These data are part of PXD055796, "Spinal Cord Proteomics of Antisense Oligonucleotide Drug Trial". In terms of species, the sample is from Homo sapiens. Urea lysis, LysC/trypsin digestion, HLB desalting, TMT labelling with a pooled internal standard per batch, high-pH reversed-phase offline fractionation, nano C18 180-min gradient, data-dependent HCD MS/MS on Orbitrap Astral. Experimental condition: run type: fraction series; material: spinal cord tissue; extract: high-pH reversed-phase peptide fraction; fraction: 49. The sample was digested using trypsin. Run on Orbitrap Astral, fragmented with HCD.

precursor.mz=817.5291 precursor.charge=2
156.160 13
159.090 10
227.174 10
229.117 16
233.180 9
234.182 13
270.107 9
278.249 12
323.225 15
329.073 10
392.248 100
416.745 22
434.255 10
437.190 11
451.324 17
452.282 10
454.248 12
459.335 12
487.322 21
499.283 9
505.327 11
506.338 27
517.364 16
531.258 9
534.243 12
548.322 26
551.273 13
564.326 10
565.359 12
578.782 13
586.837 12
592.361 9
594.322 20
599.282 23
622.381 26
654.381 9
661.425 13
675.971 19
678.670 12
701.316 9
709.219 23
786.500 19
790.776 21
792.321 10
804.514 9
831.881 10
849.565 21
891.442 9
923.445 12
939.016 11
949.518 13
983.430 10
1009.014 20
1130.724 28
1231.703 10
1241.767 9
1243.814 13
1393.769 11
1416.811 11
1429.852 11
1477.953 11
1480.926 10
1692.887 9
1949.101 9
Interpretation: [TMTpro]-SIPALLLGNK[TMTpro]
Confidence: very high, 99%
Monoisotopic mass: 1633.0424 Da | Mass error: +0.8 ppm | Matched intensity: 20% | Cleavages seen: 5 of 9 | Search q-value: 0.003 | From protein: Ras-like protein family member 12 (RASL12, Q9NYN1) | Position in protein: 126-135
Fragment assignments:
392.248	b1
622.381	y3
487.322	b2-H2O
786.500	b5
565.359	y2
505.327	b2